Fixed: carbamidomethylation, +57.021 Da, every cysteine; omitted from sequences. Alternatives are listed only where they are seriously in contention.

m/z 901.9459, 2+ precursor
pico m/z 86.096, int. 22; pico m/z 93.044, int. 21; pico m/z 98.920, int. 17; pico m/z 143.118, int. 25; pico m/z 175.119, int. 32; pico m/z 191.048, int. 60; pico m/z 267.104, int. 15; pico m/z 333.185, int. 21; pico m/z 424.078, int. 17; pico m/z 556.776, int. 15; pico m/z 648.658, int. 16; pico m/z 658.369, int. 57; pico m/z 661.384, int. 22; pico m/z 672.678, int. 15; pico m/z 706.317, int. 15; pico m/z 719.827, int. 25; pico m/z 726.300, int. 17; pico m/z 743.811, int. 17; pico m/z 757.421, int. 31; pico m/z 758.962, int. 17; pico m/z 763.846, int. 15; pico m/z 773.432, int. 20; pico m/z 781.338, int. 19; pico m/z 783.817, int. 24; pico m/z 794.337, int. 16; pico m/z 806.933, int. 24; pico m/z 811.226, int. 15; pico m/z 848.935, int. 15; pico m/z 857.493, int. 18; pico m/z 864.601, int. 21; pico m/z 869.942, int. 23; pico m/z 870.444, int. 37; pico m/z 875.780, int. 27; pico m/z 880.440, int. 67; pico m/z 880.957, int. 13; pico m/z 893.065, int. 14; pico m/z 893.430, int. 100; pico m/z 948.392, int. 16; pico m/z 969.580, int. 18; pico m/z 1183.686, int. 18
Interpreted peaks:
y1	175.12
y8	658.37
y9	757.42
y11	969.58
y13	1183.69
y16^2+	806.93
b1	191.05
precursor-CH4SO^2+	869.94
precursor-NH3^2+	893.43
immonium L/I	86.10
precursor-CH4SO^2+ iso1	870.44
Peptide candidates: {"[Carbamyl]-M[Oxidation]YEHDVIVVGAGGAGLR": 0.40}
Precursor neutral mass: 1801.877 Da

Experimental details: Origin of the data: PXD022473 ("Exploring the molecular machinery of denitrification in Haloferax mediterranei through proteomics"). Sample from Haloferax mediterranei ATCC 33500. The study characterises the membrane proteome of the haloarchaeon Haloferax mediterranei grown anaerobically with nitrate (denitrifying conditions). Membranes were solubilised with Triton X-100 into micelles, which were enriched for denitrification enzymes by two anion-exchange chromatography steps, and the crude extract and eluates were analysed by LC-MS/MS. Experimental condition: strain: R-4 (ATCC 33500); material: membrane fraction (detergent micelles); genotype: wild type; treatment: anaerobic with 50 mM nitrate (denitrifying); time: 6 days anaerobic incubation; medium: 20% salt water with 0.5% yeast extract; extract: Triton X-100 solubilised membrane proteins; method: reversed-phase peptide LC, positive ESI QTOF, Auto MS/MS. enzyme=trypsin. Peptides were fragmented with CID.